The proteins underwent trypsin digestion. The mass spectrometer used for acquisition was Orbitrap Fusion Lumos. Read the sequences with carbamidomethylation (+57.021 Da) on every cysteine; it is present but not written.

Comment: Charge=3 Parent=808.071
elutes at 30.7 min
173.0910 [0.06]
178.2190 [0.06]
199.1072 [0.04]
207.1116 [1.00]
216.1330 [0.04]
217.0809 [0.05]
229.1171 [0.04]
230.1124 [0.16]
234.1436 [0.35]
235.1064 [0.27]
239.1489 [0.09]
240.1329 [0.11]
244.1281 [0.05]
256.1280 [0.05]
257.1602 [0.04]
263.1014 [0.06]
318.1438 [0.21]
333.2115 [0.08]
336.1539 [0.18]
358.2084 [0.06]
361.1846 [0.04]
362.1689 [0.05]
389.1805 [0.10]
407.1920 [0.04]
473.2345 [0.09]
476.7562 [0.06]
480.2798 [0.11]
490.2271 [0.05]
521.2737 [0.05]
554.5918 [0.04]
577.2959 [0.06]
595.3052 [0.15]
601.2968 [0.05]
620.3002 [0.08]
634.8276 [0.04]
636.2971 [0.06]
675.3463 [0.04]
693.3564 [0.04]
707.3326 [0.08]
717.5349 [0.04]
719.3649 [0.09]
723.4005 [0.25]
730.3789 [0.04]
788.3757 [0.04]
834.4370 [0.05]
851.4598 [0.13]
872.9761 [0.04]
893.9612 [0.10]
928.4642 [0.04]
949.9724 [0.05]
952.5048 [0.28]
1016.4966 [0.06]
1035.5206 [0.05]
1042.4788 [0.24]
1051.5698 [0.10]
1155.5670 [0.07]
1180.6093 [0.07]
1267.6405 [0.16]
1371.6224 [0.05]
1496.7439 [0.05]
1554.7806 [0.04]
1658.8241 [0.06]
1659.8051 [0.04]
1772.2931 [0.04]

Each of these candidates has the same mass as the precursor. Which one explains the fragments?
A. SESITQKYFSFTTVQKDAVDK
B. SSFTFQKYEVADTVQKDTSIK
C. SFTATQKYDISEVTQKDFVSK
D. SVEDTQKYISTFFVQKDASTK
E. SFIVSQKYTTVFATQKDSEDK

C.

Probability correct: 0.99
Ions assigned: 207.1116 = a2 | 234.1436 = y2 | 952.5048 = y8 | 235.1064 = b2 | 723.4005 = y6 | 1042.4788 = b9 | 318.1438 = b3-H2O | 336.1539 = b3 | 230.1124 = internal-TQ | 1267.6405 = y11 | 595.3052 = y5 | 851.4598 = y7 | 480.2798 = y4 | 389.1805 = b4-H2O | 1051.5698 = y9 | 893.9612 = y15++ | 473.2345 = internal-TQKD | 333.2115 = y3 | 1180.6093 = y10 | 1155.5670 = b10 | 577.2959 = y5-H2O | 636.2971 = b6 | 476.7562 = y8++ | 1658.8241 = y14 | 358.2084 = internal-TQK | 263.1014 = internal-DF | 173.0910 = internal-TA | 490.2271 = b5-H2O | 1035.5206 = y18-NH3++ | 834.4370 = y7-NH3 | 362.1689 = internal-DFV | 244.1281 = internal-KD | 217.0809 = internal-SE | 407.1920 = b4 | 216.1330 = y2-H2O | 257.1602 = internal-QK | 229.1171 = internal-DI